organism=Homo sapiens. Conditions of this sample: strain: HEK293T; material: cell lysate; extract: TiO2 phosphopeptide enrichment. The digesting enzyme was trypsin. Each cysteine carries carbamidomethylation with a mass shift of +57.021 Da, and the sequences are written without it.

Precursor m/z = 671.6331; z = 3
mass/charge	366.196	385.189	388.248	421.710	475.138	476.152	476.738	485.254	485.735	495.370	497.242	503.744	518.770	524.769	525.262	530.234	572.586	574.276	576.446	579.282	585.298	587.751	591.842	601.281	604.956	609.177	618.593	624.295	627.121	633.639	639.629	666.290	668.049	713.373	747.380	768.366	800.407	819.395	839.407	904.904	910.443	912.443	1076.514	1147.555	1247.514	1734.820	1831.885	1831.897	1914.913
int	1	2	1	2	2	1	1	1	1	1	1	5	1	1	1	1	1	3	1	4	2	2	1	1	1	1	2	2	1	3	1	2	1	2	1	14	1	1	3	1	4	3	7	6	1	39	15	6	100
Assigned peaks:
* 485.254 = y3 +YFR
* 768.366 = y6 +PAD
* 839.407 = y7 +A
* 910.443 = y8 +A
* 819.395 = y14²⁺
* 1734.820 = y15 +P
* 1831.885 = y16 +P
* 587.751 = b10²⁺
* 713.373 = b7-H3PO4
* 421.710 = b8-H3PO4²⁺
* 1076.514 = b10-H3PO4
* 1147.555 = b11-H3PO4
* 574.276 = b11-H3PO4²⁺
Proposed sequence: T(+79.97)PPGLQHEYAAPADYFR, 99%
Mass error: -2.7 ppm | Organism: Homo sapiens | Order not fixed by the main ion series: G4-Y9, P12-D14, Y15-R17